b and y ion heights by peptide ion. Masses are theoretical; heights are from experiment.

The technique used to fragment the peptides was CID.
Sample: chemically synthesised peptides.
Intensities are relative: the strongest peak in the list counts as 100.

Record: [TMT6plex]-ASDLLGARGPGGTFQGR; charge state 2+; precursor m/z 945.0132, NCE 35
301.21 1 b1
360.20 1 y3
388.24 2 b2
503.27 27 b3
507.27 2 y4
552.29 1 y11++
608.32 2 y5
612.85 1 b11++
616.35 6 b4
665.34 3 y6
691.88 2 b13++
693.88 100 y14++
722.36 2 y7
729.43 7 b5
751.40 7 y15++
765.42 3 b14++
786.46 4 b6
794.91 2 y16++
819.41 7 y8
829.45 7 b15++
857.49 14 b7
876.43 23 y9
1013.59 9 b8
1070.62 4 b9
1103.57 2 y11
1160.59 2 y12
1167.67 1 b10
1224.69 1 b11
1273.68 1 y13
1382.76 1 b13
1386.76 11 y14
1501.79 1 y15
1529.83 2 b14
1714.91 6 b16

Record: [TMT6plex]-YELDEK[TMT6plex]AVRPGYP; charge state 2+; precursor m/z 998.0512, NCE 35
344.69 1 y6++
393.23 5 b1
433.21 3 y4
522.28 19 b2
558.84 8 y8++
589.31 16 y5
618.85 3 b6++
623.36 54 y9++
635.36 8 b3
654.37 9 b7++
680.87 5 y10++
688.38 8 y6
703.90 12 b8++
737.42 12 y11++
750.39 89 b4
759.41 17 y7
781.95 65 b9++
801.94 7 y12++
858.99 21 b11++
879.43 17 b5
940.52 100 b12++
1116.67 24 y8
1236.69 13 b6
1245.72 62 y9
1307.72 11 b7
1360.74 11 y10
1406.79 18 b8
1473.83 9 y11
1562.89 6 b9
1602.87 9 y12

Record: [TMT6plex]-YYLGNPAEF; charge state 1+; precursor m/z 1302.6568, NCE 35
393.23 5 b1
463.22 2 y4
556.30 20 b2
669.38 24 b3
726.40 17 b4
840.45 100 b5
910.43 5 y8
937.50 8 b6
1008.54 23 b7
1137.58 77 b8

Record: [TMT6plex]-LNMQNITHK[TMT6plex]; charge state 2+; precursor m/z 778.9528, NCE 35
343.25 29 b1
376.28 100 y1
457.30 44 b2
485.29 2 y6++
513.33 78 y2
550.81 4 y7++
588.34 27 b3
591.32 4 b8++
607.83 9 y8++
614.38 92 y3
716.40 41 b4
727.47 30 y4
830.44 68 b5
841.51 44 y5
943.52 64 b6
969.57 26 y6
1044.57 57 b7
1100.61 24 y7
1181.63 36 b8
1214.65 44 y8

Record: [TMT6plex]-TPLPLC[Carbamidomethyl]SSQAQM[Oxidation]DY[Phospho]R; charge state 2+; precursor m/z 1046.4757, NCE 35
331.22 43 b1
418.15 91 y2
428.27 2 b2
504.19 2 y7++
533.18 7 y3
541.35 87 b3
547.70 2 y8++
591.22 1 y9++
638.41 4 b4
671.23 5 y10++
680.21 8 y4
727.78 17 y11++
751.49 31 b5
776.30 40 y12++
808.27 3 y5
832.84 7 y13++
879.31 28 y6
881.37 35 y14++
911.52 27 b6
998.55 54 b7
1007.37 16 y7
1085.59 16 b8
1094.40 14 y8
1181.43 23 y9
1213.64 28 b9
1284.68 19 b10
1341.46 13 y10
1412.74 23 b11
1454.54 14 y11
1551.60 100 y12
1559.78 5 b12
1664.68 8 y13
1674.80 58 b13
1761.73 73 y14
1917.83 7 b14

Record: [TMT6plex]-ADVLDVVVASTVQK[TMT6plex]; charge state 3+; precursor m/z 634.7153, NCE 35
376.28 22 y1
504.33 100 y2
603.40 22 y3
704.45 7 y4
743.41 2 b5
791.48 7 y5
842.48 4 b6
941.55 7 b7

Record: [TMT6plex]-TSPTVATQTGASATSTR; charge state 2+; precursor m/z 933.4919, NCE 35
331.22 17 b1
363.20 3 y3
375.69 1 y8++
418.25 35 b2
464.25 4 y4
515.30 1 b3
535.28 6 y5
540.77 2 y11++
616.35 23 b4
622.32 12 y6
625.82 2 y13++
676.34 2 y14++
693.35 4 y7
715.42 44 b5
724.87 3 y15++
750.37 23 y8
768.39 4 y16++
786.46 38 b6
851.42 31 y9
887.50 25 b7
979.48 17 y10
1015.56 18 b8
1080.53 45 y11
1116.61 13 b9
1151.57 75 y12
1173.63 7 b10
1244.67 16 b11
1250.63 19 y13
1331.70 8 b12
1351.68 8 y14
1402.74 5 b13
1448.73 100 y15
1503.79 6 b14
1535.77 48 y16
1590.82 3 b15
1691.86 8 b16

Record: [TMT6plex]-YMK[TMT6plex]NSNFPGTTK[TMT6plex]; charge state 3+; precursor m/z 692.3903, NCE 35
366.73 5 y5++
376.28 7 y1
393.23 5 b1
440.26 2 y6++
441.27 3 b3++
477.32 7 y2
498.29 4 b4++
524.27 3 b2
541.81 8 b5++
578.37 6 y3
597.82 2 y9++
598.83 66 b6++
635.39 13 y4
672.36 100 b7++
720.89 3 b8++
732.45 75 y5
749.40 5 b9++
776.45 5 y10++
799.92 6 b10++
841.97 16 y11++
850.45 4 b11++
879.51 8 y6
881.53 3 b3
993.56 3 y7
995.57 2 b4
1080.59 2 y8
1196.65 4 b6
1343.72 4 b7

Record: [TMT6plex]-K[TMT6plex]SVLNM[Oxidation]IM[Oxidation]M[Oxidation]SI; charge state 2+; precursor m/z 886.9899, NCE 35
513.20 12 y4
574.35 38 b6++
587.43 38 b1
630.89 62 b7++
674.46 12 b2
704.41 100 b8++
773.53 75 b3
777.93 38 b9++
821.44 75 b10++
1000.66 38 b5
1147.69 25 b6
1260.78 50 b7

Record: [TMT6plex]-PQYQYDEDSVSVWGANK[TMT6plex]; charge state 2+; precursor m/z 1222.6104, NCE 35
376.28 9 y1
455.28 13 b2
490.32 17 y2
561.36 10 y3
588.83 2 y9++
618.38 61 y4
746.40 31 b4
804.46 73 y5
903.52 19 y6
909.47 20 b5
913.94 2 y14++
990.56 54 y7
1024.49 100 b6
1059.50 1 y16++
1089.63 13 y8
1153.54 18 b7
1176.66 99 y9
1268.56 100 b8
1291.68 13 y10
1355.60 16 b9
1420.73 43 y11
1454.66 20 b10
1535.75 14 y12
1541.70 10 b11
1640.76 14 b12
1698.82 14 y13
1826.88 15 y14
1883.86 4 b14
1954.90 5 b15
1989.94 5 y15

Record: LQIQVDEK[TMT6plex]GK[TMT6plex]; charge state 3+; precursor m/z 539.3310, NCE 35
242.15 33 b2
355.23 10 b3
376.28 8 y1
395.78 11 y3++
433.30 26 y2
460.30 16 y4++
483.29 7 b4
517.82 70 y5++
567.35 46 y6++
582.36 10 b5
592.35 27 b8++
620.86 6 b9++
631.38 72 y7++
687.92 100 y8++
697.39 4 b6
826.43 2 b7

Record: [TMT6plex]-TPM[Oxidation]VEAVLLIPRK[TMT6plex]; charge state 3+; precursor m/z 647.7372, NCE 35
331.22 50 b1
534.38 50 y7++
569.90 50 y8++
629.43 75 y3
806.00 100 y12++

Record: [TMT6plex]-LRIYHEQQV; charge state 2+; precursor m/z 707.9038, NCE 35
246.14 1 y2
343.25 1 b1
374.20 1 y3
456.78 11 b5++
499.36 4 b2
521.31 24 b6++
585.34 52 b7++
612.44 4 b3
640.30 15 y5
649.36 100 b8++
775.50 10 b4
803.37 3 y6
912.56 15 b5
916.45 1 y7
1041.60 14 b6
1072.55 3 y8
1169.66 7 b7